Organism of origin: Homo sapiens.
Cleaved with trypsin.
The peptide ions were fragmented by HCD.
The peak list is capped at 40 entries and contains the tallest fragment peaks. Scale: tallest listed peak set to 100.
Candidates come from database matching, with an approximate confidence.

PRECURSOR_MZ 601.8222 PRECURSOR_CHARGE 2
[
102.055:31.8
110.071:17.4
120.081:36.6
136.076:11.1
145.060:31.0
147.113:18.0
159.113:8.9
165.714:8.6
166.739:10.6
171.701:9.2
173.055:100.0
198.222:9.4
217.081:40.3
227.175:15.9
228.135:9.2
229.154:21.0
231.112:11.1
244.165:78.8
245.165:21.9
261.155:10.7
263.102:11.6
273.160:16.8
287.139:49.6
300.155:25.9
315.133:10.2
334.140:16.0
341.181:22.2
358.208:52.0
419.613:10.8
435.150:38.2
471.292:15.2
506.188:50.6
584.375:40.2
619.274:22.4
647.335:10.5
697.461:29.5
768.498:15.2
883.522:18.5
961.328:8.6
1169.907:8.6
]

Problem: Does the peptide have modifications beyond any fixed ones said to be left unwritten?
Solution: Yes (carbamylation on the N-terminus).

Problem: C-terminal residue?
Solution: Lysine, i.e. K.

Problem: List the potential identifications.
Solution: [+43.0058]-EFDAILINPK
Probability: 99%

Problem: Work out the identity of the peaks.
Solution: 102.055 = immonium E, 120.081 = immonium F, 145.060 = a1, 147.113 = y1, 173.055 = b1, 227.175 = internal IL, 228.135 = internal IN, 244.165 = y2, 263.102 = internal FD, 300.155 = internal DAI, 334.140 = internal FDA, 341.181 = y3-NH3, 358.208 = y3, 435.150 = b3, 471.292 = y4, 506.188 = b4, 584.375 = y5, 619.274 = b5, 697.461 = y6, 768.498 = y7, 883.522 = y8

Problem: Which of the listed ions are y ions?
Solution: y1, y2, y3, y4, y5, y6, y7 and y8.

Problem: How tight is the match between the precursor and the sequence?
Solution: Computed m/z 601.8244, giving -3.7 ppm error.

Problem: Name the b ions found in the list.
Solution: b1, b3, b4 and b5.

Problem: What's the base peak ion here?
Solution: m/z 173.055 is due to b1, that is, the first residue (E), charge 1+.